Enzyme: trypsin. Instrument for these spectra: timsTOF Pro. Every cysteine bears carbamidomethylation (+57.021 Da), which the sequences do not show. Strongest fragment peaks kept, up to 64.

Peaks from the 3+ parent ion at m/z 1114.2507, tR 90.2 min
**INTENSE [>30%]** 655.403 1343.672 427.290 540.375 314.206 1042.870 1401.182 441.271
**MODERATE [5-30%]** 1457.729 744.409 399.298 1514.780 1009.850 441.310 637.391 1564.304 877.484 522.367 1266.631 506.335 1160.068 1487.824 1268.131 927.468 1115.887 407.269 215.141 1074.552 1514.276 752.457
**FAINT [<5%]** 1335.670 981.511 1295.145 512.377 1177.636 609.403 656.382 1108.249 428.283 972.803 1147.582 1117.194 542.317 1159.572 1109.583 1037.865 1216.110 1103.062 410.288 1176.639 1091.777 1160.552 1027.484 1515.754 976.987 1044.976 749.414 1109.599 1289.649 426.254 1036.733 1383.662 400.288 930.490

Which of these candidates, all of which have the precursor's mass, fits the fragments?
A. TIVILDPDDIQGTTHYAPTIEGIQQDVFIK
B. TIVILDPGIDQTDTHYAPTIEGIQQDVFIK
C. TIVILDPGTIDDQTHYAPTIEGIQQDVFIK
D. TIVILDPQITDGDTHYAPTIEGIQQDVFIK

C.

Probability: 0.99
What each peak is:
b2	215.141
b3	314.206
a4	399.298
y3	407.269
b4	427.290
int. VILD	441.271
y4	506.335
a5	512.377
b5-H2O	522.367
b5	540.375
b6-H2O	637.391
b6	655.403
y13++	744.409
y6	749.414
b7	752.457
y7	877.484
b17++	927.468
y27+++	1009.850
y28+++	1042.870
b20-NH3++	1074.552
precursor-H2O+++	1108.249
b21++	1147.582
y20++	1159.572
y20++ isotope	1160.068
y10	1176.639
y10 isotope	1177.636
y21++	1216.110
y22++	1266.631
y23++	1295.145
y24++	1343.672
y25++	1401.182
y26++	1457.729
y13	1487.824
y27++	1514.276
y27++ isotope	1514.780